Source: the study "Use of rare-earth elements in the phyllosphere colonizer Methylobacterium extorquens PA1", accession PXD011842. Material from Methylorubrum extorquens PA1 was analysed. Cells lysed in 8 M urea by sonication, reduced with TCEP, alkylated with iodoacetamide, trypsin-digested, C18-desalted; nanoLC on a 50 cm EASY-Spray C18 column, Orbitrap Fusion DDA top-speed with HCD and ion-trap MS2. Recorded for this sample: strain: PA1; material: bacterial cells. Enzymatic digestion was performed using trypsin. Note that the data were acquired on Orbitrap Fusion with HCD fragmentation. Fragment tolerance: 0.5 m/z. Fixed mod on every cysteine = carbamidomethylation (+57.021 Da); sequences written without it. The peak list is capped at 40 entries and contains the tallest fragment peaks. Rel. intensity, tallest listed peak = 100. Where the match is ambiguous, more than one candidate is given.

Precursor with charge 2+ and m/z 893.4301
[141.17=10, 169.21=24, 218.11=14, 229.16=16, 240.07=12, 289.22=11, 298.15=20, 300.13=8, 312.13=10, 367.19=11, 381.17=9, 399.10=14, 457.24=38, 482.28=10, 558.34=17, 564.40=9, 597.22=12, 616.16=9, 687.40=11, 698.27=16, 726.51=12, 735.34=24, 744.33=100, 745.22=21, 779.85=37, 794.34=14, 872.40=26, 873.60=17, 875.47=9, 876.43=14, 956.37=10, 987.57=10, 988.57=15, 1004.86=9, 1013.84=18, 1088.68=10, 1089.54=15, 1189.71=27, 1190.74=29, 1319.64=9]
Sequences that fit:
1. IDAPAETTDGAGETPAAAK - confident, 99%
Monoisotopic mass: 1784.8428 Da; Error: +1.6 ppm; Cleavages seen: 12 of 18; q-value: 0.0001; Protein's organism: Methylorubrum extorquens; Stretches of unproven order: I1-D2, P4-E6, G10-A11, P15-A16, A18-K19
Annotation: 218.11 y2 +AK, 289.22 y3 +A, 457.24 y5 +PA, 558.34 y6 +T, 687.40 y7 +E, 744.33 y8 +G, 872.40 y10 +GA, 987.57 y11 +D, 779.85 y17²⁺, 229.16 b2 +ID, 300.13 b3 +A, 597.22 b6 +PAE, 698.27 b7 +T, 745.22 y8 isotope